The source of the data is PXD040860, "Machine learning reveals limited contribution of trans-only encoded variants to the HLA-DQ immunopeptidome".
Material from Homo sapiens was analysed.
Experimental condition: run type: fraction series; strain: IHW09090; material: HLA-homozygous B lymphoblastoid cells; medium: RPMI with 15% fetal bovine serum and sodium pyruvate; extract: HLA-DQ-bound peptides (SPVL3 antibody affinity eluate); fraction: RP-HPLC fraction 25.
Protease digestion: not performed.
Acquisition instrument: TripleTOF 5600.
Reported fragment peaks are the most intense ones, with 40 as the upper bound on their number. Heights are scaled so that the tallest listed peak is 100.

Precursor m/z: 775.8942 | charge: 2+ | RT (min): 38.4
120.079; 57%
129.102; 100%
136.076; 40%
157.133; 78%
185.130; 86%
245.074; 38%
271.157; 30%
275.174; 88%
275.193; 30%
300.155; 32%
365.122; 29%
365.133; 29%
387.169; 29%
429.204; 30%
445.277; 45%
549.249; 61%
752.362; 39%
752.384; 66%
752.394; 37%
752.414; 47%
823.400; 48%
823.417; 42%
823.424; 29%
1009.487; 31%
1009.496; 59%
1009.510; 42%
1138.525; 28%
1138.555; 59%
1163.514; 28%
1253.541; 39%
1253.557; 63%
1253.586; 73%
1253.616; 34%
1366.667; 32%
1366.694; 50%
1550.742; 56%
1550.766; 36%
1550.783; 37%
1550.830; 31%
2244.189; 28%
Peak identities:
275.174 y2
185.130 b2
157.133 a2
752.384 y7
1253.557 y11
1009.496 y9
120.079 immonium F
445.277 y4
823.417 y8
1550.766 prec
1366.667 y12
300.155 int ALD
429.204 int ALDE
387.169 int EWA
365.133 int GCFG
1138.525 y10
1163.514 b11
Candidates:
1. IALDEWAGCFGIKQ | 99%
Modified residues: none | Molecular formula: C71H107N17O20S | Monoisotopic mass: 1549.7599 Da | Mass error: +9.0 ppm | Protein match: SPARC (SPARC, P09486) | Protein positions: 281-294 | Order not shown by the fragments: I1-A2, G8-F10, K13-Q14